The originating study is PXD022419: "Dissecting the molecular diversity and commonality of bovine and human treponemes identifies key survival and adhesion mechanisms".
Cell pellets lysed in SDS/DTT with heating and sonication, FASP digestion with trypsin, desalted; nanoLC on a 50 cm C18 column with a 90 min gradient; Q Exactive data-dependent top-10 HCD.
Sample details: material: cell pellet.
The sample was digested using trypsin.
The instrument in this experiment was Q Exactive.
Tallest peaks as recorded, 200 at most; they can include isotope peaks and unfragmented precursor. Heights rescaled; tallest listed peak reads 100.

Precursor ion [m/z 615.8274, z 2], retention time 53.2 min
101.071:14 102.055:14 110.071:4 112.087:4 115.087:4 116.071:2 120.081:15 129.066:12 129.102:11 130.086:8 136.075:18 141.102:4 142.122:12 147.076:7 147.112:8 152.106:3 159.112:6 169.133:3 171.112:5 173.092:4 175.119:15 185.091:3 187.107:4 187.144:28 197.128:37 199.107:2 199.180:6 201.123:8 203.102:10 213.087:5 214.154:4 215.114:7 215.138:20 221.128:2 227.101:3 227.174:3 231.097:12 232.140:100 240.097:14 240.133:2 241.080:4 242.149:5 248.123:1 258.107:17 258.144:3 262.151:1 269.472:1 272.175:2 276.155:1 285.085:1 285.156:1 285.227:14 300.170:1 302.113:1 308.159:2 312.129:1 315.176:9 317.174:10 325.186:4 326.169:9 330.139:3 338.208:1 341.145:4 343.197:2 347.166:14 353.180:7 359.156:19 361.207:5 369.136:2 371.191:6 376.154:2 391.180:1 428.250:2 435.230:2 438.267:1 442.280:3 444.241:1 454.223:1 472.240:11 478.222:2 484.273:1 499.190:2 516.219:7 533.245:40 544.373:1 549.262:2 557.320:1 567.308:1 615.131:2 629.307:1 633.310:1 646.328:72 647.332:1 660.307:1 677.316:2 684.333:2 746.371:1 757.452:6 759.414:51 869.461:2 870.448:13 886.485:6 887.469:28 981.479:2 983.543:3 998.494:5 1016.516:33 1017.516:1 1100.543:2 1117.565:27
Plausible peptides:
* ITEQIIWDGR, 0.99
Theoretical neutral mass: 1229.6404 Da | Protein: OmpA-like domain-containing protein (HMPREF9195_00885, A0AA87NSX2) | Position in protein: 1182-1191 | Measured neutral mass: 1229.640 Da
Ion assignments: 101.07: Imm-Q, 102.06: Imm-E, 112.09: Imm-R-NH3, 175.12: y1, 187.14: a2, 197.13: b2-H2O, 199.18: internal II-CO, 203.10: internal TE-CO, 213.09: internal TE-H2O, 214.15: internal QI-CO, 215.11: y2-NH3, 215.14: b2, 227.17: internal II, 231.10: internal TE, 232.14: y2, 240.10: internal EQ-H2O, 242.15: internal QI, 258.11: internal EQ, 272.18: internal IW-CO, 300.17: internal IW, 302.11: internal WD, 326.17: b3-H2O, 330.14: y3-NH3, 341.15: internal TEQ-H2O, 347.17: y3, 353.18: internal EQI-H2O, 359.16: internal TEQ, 371.19: internal EQI, 435.23: y7-H2O^2, 444.24: y7^2, 472.24: b4, 484.27: internal EQII, 516.22: y4-NH3, 533.25: y4, 567.31: b5-H2O, 629.31: y5-NH3, 646.33: y5, 647.33: y5 13C, 759.41: y6, 869.46: y7-H2O, 870.45: y7-NH3, 887.47: y7, 1016.52: y8, 1017.52: y8 13C, 1100.54: y9-NH3, 1117.57: y9